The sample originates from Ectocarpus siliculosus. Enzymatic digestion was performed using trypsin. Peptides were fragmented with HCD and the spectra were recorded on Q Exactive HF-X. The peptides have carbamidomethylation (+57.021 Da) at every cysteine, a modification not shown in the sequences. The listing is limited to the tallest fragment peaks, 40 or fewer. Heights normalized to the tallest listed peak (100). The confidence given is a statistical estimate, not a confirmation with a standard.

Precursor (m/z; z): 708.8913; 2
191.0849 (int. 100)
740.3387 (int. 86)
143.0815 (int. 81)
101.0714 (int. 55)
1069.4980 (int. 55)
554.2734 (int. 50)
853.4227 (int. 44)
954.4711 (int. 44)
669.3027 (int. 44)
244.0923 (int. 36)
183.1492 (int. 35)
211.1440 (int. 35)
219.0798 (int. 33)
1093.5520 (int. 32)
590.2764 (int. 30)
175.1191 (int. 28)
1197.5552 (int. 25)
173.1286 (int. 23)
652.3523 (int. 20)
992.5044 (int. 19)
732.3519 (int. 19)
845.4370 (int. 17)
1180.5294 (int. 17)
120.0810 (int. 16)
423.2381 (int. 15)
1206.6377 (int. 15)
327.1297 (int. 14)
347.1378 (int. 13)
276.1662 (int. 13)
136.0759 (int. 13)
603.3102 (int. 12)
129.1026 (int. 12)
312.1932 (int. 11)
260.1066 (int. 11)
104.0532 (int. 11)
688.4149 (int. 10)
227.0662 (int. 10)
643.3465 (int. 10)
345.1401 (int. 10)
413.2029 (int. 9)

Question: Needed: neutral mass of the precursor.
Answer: 1415.768 Da = 2 × (m/z − 1.00728).

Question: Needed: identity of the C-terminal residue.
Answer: Arginine (R).

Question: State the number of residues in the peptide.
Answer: Its length is 12 residues.

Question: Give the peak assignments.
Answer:
y1 +R 175.1191
y5 603.3102
y6 +E 732.3519
y7 +L 845.4370
y8 +F 992.5044
y9 +T 1093.5520
y10 +L 1206.6377
y11++ +P 652.3523
b2 +IP 211.1440
y11-H2O++ 643.3465
a2 183.1492
int(PLT) 312.1932
imm F 120.0810

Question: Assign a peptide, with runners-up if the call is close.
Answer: IPLTFLEGEELR
Probability correct: 99%
Likely interfering peptide: SMQDTLADMFTR (2+), giving b2 219.0798, y2 276.1662, b3 347.1378, y3 423.2381, y4 554.2734, y5 669.3027, y6 740.3387, y7 853.4227, y8 954.4711, y9 1069.4980, y10 1197.5552